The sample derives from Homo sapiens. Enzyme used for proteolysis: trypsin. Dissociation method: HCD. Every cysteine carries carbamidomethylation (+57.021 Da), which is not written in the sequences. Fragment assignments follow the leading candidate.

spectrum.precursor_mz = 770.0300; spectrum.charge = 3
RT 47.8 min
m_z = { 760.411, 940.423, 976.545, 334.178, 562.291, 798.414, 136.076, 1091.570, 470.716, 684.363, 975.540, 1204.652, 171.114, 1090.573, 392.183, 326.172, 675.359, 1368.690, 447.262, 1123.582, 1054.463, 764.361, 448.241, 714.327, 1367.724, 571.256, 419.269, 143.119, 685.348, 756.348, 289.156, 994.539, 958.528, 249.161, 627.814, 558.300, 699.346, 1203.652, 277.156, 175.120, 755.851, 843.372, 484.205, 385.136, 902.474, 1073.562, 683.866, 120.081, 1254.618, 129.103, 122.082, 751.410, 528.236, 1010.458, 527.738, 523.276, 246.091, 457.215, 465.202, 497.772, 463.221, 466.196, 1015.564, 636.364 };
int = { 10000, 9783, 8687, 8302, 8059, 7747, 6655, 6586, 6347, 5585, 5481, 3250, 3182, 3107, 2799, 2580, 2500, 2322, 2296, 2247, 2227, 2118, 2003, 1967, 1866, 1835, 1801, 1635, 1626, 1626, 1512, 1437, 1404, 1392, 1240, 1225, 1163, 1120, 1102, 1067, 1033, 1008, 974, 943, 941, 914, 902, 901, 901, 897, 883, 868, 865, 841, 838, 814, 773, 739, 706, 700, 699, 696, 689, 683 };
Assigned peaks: {"y1 +R": 175.12, "y6": 714.33, "y7 +E": 843.37, "y8 +P": 940.42, "y8^2+": 470.72, "y9 +N": 1054.46, "y9^2+": 527.74, "b4": 457.22, "b6 +LE": 699.35, "b7 +V": 798.41, "b8^2+ +P": 448.24, "b9 +V": 994.54, "b9^2+": 497.77, "b10 +E": 1123.58, "b10^2+": 562.29, "b11 +M": 1254.62, "b11^2+": 627.81, "precursor-NH3^3+": 764.36, "EVP internal": 326.17, "PVEMN internal": 571.26, "immonium Y": 136.08, "y9^2+ isotope": 528.24}
Proposed sequence: N[+0.9840]GQRLEVPVEMNPEGYMTSR
Confidence in the match: 0.90
Not ruled out: NGQ[+0.9840]RLEVPVEMNPEGYMTSR (confidence 0.10)
Mods: deamidation on N1
Formula: C96H154N28O34S2
Mass error: +2.5 ppm
Intensity explained: 40%
Bonds covered: 11 of 19
Organism: Homo sapiens